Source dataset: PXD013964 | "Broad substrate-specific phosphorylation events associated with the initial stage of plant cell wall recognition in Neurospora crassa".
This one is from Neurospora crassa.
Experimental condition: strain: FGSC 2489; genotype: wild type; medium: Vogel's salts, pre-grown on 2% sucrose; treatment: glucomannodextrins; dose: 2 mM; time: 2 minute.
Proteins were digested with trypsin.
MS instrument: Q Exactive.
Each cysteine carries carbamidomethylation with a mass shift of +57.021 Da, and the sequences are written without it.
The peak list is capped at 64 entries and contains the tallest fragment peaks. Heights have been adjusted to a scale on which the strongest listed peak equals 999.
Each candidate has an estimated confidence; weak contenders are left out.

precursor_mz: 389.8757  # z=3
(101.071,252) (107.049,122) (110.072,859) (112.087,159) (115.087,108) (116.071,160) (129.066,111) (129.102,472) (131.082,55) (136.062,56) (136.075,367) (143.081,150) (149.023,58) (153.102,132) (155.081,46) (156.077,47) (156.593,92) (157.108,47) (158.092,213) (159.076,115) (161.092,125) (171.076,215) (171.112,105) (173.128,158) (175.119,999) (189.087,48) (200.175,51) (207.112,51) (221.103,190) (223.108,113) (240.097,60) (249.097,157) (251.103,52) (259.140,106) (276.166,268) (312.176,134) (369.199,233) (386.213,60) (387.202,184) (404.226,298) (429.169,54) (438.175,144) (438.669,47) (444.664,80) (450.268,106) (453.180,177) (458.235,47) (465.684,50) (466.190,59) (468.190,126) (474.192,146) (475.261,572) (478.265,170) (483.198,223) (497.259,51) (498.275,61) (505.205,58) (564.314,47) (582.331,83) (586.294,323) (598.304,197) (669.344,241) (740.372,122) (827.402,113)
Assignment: KVSYSQAQTR
Conf.: 99%
Elemental formula: C49H82N16O17 | Monoisotopic mass: 1166.6044 Da | Precursor mass error: +0.8 ppm | Share of listed intensity explained: 41% | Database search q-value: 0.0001 | From protein: Transcription elongation factor (NCU02563, Q7SHQ2) | Stretches of unproven order: K1-Y4, S5-Q6
Fragment ions: 101.071 is imm Q, 112.087 is imm R-NH3, 136.075 is imm Y, 157.108 is y1-H2O, 158.092 is y1-NH3, 175.119 is y1, 200.175 is a2, 259.140 is y2-NH3, 276.166 is y2, 386.213 is y3-H2O, 387.202 is y3-NH3, 404.226 is y3, 450.268 is a4, 458.235 is y4-NH3, 466.190 is internal SYSQ, 475.261 is y4, 478.265 is b4, 497.259 is b9++, 586.294 is y5-NH3